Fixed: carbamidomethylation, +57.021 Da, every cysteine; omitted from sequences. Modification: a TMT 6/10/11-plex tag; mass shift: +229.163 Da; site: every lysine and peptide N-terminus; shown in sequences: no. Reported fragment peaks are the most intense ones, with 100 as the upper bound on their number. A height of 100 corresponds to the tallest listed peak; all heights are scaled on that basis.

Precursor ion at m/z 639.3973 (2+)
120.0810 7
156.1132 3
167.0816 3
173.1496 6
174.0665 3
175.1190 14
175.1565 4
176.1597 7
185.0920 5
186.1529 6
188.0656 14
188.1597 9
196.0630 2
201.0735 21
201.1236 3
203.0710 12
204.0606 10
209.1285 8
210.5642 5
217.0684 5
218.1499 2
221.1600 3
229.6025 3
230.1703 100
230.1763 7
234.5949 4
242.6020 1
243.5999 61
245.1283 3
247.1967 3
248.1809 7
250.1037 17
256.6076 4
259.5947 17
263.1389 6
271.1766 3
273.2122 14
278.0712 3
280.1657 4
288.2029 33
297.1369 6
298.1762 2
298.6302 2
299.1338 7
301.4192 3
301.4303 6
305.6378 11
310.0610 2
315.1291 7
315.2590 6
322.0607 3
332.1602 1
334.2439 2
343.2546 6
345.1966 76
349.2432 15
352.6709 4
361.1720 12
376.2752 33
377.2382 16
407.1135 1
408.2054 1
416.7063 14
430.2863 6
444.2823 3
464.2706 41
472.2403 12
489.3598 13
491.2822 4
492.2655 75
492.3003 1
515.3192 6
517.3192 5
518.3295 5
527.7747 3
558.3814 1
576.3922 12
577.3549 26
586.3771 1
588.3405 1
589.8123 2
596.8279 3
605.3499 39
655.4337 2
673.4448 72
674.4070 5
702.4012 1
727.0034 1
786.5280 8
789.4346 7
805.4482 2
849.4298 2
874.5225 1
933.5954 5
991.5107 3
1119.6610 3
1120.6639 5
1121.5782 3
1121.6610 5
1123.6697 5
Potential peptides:
  DFLPSLK [99%]
PTMs: only the fixed ones | Chemical formula: C55[13C]8H102N10[15N]2O15 | Calculated monoisotopic mass: 1276.7797 Da | Explained intensity: 49% | Residues whose order the peaks leave open: none
Peak identities: [(120.08, "imm. F"), (230.17, "tag ion"), (280.17, "int(LPS-H2O)"), (298.18, "int(LPS)"), (345.20, "b1"), (376.28, "y1"), (464.27, "a2"), (489.36, "y2"), (492.27, "b2"), (558.38, "y3-H2O"), (576.39, "y3"), (577.35, "a3"), (605.35, "b3"), (655.43, "y4-H2O"), (673.44, "y4"), (702.40, "b4"), (786.53, "y5"), (789.43, "b5"), (933.60, "y6")]
Likely also present: LSPFMADIR/2 at m/z 639.86, with y1 175.12, y2 288.20, b2 430.29, b4 674.41, b5 805.45, y7 849.43, b7 991.51

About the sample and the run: The sample was sourced from Mus musculus. Experimental condition: run type: fraction series; material: hippocampus; time: 12 months of age; extract: RIPA-insoluble fraction (8 M urea, 2% SDS); tmt mix: wild type and N40K transgenic; fraction: 25. Enzyme: trypsin. The instrument was Q Exactive HF, and the fragmentation method was HCD.